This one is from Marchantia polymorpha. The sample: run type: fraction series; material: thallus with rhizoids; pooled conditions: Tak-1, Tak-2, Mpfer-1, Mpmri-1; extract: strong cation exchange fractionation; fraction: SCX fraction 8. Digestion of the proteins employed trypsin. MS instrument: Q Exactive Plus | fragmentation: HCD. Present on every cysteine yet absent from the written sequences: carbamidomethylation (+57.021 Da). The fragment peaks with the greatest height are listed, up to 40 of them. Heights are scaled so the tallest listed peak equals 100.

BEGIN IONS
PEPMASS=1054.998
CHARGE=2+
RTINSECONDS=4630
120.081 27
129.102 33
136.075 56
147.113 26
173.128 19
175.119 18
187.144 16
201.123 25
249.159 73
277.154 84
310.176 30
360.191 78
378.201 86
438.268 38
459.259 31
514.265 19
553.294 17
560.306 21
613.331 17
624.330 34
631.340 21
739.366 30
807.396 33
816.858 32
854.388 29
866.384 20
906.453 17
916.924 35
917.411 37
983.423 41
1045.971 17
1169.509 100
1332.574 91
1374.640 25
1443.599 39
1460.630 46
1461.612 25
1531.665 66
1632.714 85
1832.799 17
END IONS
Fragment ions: y1-H2O = 129.102 | immonium Y = 136.075 | y1 = 147.113 | TV-CO internal = 173.128 | TV internal = 201.123 | a2 = 249.159 | b2 = 277.154 | y2 = 310.176 | b3-H2O = 360.191 | b3 = 378.201 | y3 = 438.268 | b4-H2O = 459.259 | y4 = 553.294 | b5-H2O = 560.306 | y5 = 624.330 | b6-H2O = 631.340 | y6 = 739.366 | y13²⁺ = 816.858 | y7 = 854.388 | y14²⁺ = 866.384 | y15²⁺ = 916.924 | y8 = 983.423 | prec-H2O²⁺ = 1045.971 | y9 = 1169.509 | y10 = 1332.574 | y11-NH3 = 1443.599 | y11 = 1460.630 | y12 = 1531.665 | y13 = 1632.714 | y15 = 1832.799
Candidate: LYTVTAQYWEDDADKYK (secure, 99%)
Elemental formula: C97H137N21O32 | Calculated mass: 2107.9739 Da | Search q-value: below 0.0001 | Protein match: inorganic diphosphatase (AXG93_2210s1200, A0A176VZA4) | Residues: 264-280 | Organism: Marchantia polymorpha